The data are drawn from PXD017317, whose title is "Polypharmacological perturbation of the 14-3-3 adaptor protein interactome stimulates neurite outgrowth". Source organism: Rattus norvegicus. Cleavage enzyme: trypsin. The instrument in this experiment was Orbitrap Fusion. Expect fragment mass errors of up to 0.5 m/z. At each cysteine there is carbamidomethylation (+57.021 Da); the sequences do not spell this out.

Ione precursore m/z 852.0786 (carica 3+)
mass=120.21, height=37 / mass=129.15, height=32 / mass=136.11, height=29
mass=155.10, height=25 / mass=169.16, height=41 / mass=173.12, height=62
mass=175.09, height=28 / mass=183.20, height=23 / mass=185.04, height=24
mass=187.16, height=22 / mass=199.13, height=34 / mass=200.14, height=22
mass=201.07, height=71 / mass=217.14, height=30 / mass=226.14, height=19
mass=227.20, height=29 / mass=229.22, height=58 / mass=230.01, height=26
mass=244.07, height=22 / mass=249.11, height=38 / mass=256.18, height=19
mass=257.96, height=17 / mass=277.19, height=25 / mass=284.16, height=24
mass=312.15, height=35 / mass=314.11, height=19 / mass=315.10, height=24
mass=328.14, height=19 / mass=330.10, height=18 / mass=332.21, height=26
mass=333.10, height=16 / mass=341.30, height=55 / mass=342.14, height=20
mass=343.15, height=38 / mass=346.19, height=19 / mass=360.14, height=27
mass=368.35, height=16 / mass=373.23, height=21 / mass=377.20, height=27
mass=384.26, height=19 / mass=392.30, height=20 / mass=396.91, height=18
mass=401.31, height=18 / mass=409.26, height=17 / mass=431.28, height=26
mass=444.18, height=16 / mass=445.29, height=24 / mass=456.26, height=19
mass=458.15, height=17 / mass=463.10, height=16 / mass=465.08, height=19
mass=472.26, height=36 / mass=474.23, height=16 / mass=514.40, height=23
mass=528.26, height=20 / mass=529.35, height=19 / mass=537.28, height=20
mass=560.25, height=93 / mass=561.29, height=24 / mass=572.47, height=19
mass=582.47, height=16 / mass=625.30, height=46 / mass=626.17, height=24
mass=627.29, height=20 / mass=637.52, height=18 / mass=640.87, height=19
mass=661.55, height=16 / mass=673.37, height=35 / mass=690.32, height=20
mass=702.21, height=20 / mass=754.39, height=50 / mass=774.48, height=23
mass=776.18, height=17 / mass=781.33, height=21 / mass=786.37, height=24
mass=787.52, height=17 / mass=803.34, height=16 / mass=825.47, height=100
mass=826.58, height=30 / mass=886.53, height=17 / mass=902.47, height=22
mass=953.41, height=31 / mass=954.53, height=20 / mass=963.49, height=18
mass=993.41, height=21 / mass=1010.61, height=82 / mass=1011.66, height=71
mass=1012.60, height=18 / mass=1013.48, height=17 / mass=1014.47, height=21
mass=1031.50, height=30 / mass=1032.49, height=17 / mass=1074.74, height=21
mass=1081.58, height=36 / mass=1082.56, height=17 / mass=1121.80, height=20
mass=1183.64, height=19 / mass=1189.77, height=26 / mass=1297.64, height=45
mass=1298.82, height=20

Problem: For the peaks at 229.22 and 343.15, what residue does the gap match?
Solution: The residue mass of asparagine (N) is 114.04, which matches the gap of 113.93.

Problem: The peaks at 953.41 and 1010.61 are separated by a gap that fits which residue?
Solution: Gap: 57.20 | Match: glycine (G) | Residue mass: 57.02

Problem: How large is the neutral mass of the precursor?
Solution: 2553.214 Da, where the mass equals 3 times (m/z − 1.00728).

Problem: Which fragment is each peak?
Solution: 120.21 F immonium; 136.11 Y immonium; 175.09 y1; 201.07 a2; 229.22 b2; 343.15 b3; 377.20 y3; 472.26 b4; 625.30 y5; 626.17 y5 isotope; 754.39 y6; 786.37 b7-NH3; 803.34 b7; 825.47 y7; 826.58 y7 isotope; 953.41 y8; 954.53 y8 isotope; 1010.61 y9; 1014.47 b9-NH3; 1031.50 b9; 1032.49 b9 isotope; 1081.58 y10; 1082.56 y10 isotope; 1297.64 y12; 1298.82 y12 isotope

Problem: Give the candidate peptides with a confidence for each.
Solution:
1) IDNEPAYLDILDTAGQAEFTAMR (0.99)